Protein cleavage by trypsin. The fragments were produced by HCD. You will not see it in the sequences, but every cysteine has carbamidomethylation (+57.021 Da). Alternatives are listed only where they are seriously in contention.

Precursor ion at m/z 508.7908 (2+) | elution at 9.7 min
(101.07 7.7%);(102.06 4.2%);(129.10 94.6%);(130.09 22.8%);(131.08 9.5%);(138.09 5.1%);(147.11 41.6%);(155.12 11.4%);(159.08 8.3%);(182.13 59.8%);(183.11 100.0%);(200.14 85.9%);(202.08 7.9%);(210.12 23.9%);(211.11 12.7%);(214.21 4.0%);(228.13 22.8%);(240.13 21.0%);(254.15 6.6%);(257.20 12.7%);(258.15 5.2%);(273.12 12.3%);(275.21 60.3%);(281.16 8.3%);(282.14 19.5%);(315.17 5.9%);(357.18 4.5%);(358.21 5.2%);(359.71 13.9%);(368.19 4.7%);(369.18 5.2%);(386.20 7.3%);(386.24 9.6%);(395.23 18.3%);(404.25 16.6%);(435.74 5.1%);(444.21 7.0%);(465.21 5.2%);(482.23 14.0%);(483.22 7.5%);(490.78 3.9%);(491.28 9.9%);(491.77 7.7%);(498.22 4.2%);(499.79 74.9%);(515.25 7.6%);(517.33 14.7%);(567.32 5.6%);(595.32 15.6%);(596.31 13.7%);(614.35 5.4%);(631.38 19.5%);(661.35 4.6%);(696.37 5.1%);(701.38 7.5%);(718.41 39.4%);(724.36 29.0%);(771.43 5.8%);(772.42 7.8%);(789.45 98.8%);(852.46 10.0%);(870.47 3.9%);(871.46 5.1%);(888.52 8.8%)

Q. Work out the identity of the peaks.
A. 101.07 is a1, 102.06 is Imm-E, 129.10 is y1-H2O, 130.09 is y1-NH3, 131.08 is AS-CO internal, 147.11 is y1, 159.08 is AS internal, 200.14 is a2, 202.08 is SN internal, 210.12 is b2-H2O, 211.11 is b2-NH3, 228.13 is b2, 240.13 is EK-H2O internal, 257.20 is y2-H2O, 258.15 is EK internal, 273.12 is ASN internal, 275.21 is y2, 281.16 is b3-H2O, 282.14 is b3-NH3, 315.17 is SNL internal, 357.18 is NLE internal, 358.21 is a4, 359.71 is y6^2, 368.19 is b4-H2O, 369.18 is b4-NH3, 386.20 is b4, 386.24 is y3-H2O, 395.23 is y7^2, 404.25 is y3, 435.74 is b8^2, 444.21 is SNLE internal, 482.23 is b5-H2O, 483.22 is b5-NH3, 499.79 is prec-H2O^2, 517.33 is y4, 595.32 is b6-H2O, 596.31 is b6-NH3, 614.35 is y5-NH3, 631.38 is y5, 701.38 is y6-NH3, 718.41 is y6, 724.36 is b7-H2O, 771.43 is y7-H2O, 772.42 is y7-NH3, 789.45 is y7, 852.46 is b8-H2O, 870.47 is b8, 888.52 is y8

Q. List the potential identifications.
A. QVASNLEKK (99%)

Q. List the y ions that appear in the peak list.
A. y1, y2, y3, y4, y5, y6, y7 and y8.

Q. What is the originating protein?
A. Myosin-10 (MYH10, P35580, Homo sapiens), residues 1441 to 1449.

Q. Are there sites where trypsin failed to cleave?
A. 1; cleavage was missed after K8.

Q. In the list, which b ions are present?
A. b2, b4 and b8.